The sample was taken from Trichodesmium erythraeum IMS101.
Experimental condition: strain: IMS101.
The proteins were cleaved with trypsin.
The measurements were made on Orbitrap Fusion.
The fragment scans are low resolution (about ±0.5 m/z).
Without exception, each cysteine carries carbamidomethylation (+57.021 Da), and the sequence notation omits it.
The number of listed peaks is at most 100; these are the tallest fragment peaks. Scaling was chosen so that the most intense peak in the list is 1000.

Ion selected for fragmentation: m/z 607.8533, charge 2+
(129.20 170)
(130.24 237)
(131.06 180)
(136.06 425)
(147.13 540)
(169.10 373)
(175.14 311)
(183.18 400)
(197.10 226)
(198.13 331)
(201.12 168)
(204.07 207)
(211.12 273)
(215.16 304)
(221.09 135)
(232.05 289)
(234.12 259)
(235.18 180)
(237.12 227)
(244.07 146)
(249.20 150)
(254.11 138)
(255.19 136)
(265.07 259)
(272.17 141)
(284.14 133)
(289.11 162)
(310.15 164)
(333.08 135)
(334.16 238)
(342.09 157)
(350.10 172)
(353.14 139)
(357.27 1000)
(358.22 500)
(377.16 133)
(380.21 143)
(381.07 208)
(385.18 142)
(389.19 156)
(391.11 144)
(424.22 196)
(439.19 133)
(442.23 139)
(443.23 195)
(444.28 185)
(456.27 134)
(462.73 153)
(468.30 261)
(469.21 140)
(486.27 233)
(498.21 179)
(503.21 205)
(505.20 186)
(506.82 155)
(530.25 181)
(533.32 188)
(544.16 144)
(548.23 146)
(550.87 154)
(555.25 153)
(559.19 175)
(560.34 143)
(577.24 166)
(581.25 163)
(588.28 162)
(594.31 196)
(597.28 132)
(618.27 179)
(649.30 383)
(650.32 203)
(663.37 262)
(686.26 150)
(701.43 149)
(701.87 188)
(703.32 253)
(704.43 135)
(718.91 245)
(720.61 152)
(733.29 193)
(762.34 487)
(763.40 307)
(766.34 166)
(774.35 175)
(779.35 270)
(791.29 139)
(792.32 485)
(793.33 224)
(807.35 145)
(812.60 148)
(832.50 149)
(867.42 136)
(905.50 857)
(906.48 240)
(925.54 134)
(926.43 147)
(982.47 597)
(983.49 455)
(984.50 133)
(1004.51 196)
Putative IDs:
1. LPVIETTNLSK [99%]
PTMs: none
Theoretical neutral mass: 1213.6918 Da
Protein match: ABC transporter related (Tery_4399, Q10WI7)
Location: 17-27
Measured neutral mass: 1213.692 Da
Explained peaks:
y1+	147.13
a2+	183.18
b2+	211.12
y2+	234.12
b3+	310.15
y4-H2O+	443.23
y6+	663.37
y7-H2O+	774.35
y7+	792.32
y7+ M+1	793.33
y8+	905.50
y8+ M+1	906.48
y9+	1004.51